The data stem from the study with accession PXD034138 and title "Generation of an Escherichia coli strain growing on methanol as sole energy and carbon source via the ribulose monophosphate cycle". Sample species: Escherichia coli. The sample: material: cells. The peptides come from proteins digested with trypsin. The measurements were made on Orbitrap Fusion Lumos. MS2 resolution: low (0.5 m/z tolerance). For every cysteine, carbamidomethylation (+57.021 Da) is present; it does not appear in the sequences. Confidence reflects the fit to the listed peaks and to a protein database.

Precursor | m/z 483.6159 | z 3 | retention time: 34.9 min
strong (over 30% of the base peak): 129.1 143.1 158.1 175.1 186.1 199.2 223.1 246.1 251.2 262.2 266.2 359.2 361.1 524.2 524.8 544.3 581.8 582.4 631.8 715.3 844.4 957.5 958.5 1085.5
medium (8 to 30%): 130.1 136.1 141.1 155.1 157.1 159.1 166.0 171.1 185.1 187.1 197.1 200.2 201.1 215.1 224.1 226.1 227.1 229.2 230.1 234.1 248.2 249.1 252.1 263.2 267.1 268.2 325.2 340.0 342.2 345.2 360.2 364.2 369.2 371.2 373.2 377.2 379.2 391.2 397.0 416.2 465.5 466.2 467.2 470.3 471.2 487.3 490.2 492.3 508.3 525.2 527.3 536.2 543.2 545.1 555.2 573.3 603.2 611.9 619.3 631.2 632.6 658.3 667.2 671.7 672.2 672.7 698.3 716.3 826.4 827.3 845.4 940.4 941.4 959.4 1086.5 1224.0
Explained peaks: 175.1 y1 | 246.1 y2 | 359.2 y3 | 487.3 y4 | 544.3 y5 | 658.3 y6 | 715.3 y7 | 844.4 y8 | 957.5 y9 | 1085.5 y10 | 543.2 y10^2+ | 611.9 y11^2+ | 227.1 b2 | 364.2 b3 | 492.3 b4 | 157.1 y1-18 | 158.1 y1-17 | 342.2 y3-17 | 527.3 y5-17 | 698.3 y7-17 | 199.2 a2 | 470.3 y4-17 or y9-18^2+ | 360.2 y3 isotope | 545.1 y5 isotope | 716.3 y7 isotope | 845.4 y8 isotope | 958.5 y9 isotope | 1086.5 y10 isotope
Leading candidate: ILHKLEGNGQLAR, 99%
Molecular formula: C63H109N21O18; Calculated monoisotopic mass: 1447.8259 Da; Error: -0.1 ppm; Explained intensity: 41%; Bond coverage: 11 of 12; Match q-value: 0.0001; Protein match: Regulator of sigma D (rsd, P0AFX5); Organism: Escherichia coli; Observed mass: 1447.826 Da; Residues whose order the peaks leave open: none